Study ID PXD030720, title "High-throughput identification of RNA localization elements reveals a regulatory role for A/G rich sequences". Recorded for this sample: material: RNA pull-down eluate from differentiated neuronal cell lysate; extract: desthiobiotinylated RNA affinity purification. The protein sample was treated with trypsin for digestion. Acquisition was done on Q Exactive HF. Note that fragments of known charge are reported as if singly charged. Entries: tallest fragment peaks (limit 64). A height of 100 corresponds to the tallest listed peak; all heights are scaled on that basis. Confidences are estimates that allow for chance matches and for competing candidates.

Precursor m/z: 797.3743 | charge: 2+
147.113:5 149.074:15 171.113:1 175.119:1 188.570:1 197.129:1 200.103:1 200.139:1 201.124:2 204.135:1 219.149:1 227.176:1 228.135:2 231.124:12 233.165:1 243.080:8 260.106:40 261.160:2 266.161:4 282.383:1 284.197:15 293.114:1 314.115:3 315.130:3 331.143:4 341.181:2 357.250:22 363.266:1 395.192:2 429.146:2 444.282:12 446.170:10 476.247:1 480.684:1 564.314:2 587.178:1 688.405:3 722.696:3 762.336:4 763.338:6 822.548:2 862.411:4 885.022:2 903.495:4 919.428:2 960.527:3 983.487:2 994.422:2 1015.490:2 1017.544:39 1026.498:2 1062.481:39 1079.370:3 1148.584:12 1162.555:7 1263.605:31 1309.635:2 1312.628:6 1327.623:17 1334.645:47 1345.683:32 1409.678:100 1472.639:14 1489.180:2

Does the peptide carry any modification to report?
Nope.

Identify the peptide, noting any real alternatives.
MQADMGGTNMLSPLK
Est. probability: 99%

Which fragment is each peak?
147.11: y1, 200.10: int QA, 201.12: int LS, 243.08: b2-17, 260.11: b2, 314.12: b3-17, 315.13: int QAD, 331.14: b3, 357.25: y3, 429.15: b4-17, 444.28: y4, 446.17: b4, 688.41: y6, 903.50: y8, 960.53: y9, 1017.54: y10, 1148.58: y11, 1263.61: y12, 1334.65: y13